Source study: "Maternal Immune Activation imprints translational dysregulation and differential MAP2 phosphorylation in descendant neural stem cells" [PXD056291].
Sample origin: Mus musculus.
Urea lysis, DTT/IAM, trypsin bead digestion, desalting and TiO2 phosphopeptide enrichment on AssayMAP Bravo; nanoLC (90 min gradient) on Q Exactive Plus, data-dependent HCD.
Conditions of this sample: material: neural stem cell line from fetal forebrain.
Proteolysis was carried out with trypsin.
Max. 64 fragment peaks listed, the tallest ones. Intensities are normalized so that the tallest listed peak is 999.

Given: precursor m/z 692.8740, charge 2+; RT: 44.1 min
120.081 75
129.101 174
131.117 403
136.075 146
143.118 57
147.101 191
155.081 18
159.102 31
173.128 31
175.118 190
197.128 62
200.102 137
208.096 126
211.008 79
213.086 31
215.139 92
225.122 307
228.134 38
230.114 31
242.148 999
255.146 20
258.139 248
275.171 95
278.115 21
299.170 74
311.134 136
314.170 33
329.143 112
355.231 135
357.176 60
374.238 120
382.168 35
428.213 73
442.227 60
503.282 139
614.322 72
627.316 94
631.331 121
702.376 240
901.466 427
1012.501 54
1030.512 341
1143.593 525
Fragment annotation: 275.17 y2; 374.24 y3; 503.28 y4; 631.33 y5; 702.38 y6; 901.47 y8; 1030.51 y9; 1143.59 y10; 242.15 b2; 355.23 b3; 129.10 y1-H2O; 258.14 y2-NH3; 442.23 y8-H2O++; 1012.50 y9-H2O; 627.32 y11-H2O++; 225.12 b2-NH3; 200.10 int AQ; 228.13 int VQ; 311.13 int EAQ-H2O; 314.17 int LEA; 329.14 int EAQ; 357.18 int QEV; 428.21 int AQEV
Top candidate: LQLEAQAQEVQK
Match confidence: high
Modifications: none; Chemical formula: C59H101N17O21; Calculated monoisotopic mass: 1383.7358 Da; Precursor error: -1.7 ppm; Explained intensity: 72%; Cleavages seen: 8 of 11; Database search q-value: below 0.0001; Protein: Small ribosomal subunit protein mS26 (Mrps26, Q80ZS3); Order not fixed by the main ion series: L1-Q2, A5-Q6, Q11-K12